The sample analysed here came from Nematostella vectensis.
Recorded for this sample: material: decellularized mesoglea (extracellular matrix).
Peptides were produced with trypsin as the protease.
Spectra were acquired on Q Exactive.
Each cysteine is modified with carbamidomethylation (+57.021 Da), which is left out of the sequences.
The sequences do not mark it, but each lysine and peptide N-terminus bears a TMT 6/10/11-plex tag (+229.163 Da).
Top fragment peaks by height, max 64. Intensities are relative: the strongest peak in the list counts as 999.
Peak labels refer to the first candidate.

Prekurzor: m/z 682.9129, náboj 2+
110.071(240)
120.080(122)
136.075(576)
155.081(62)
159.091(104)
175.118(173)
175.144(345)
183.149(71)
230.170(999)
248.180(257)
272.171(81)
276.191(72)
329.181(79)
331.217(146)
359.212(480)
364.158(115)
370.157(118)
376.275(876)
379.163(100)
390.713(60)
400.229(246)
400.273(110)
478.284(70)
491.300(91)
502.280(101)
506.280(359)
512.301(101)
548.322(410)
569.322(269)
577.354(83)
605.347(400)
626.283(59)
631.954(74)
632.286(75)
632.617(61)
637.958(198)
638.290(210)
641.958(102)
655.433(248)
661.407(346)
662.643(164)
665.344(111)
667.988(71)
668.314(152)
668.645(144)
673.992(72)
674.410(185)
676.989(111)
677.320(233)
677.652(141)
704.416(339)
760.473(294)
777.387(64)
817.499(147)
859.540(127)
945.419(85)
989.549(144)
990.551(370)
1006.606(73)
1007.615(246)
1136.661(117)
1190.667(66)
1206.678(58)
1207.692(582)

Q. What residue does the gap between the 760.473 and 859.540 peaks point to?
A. Difference 99.067, in line with valine (V) (residue mass 99.068).

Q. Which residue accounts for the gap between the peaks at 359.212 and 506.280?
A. Observed 147.068, residue mass 147.068, matched to phenylalanine (F).

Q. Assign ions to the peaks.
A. y1 +K (376.28) | y2 +D (491.30) | y3 +G (548.32) | y4 +L (661.41) | y5 +V (760.47) | y6 +V (859.54) | y7 +F (1006.61) | b1 +E (359.21) | b2 +F (506.28) | b3 +V (605.35) | b4 +V (704.42) | b5 +L (817.50) | b7 +GD (989.55) | a1 (331.22) | a2 (478.28) | a3 (577.35) | imm F (120.08) | cleaved tag (230.17)

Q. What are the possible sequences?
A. EFVVLGDK, 0.99